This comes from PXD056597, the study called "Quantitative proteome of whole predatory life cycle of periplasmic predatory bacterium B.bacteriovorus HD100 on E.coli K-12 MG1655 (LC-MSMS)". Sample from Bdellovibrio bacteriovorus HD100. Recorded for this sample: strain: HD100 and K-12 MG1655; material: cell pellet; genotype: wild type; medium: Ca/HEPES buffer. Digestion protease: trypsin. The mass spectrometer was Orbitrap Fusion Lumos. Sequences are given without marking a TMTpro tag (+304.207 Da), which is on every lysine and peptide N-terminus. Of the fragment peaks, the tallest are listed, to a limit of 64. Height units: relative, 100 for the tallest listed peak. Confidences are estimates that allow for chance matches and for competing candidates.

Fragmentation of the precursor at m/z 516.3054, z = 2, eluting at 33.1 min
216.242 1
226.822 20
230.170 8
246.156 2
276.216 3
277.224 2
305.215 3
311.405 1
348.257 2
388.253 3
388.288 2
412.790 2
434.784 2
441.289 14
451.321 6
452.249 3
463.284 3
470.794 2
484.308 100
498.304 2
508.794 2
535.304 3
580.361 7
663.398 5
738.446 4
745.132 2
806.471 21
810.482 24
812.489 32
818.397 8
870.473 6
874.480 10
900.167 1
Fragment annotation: none made
Proposed peptides: unassigned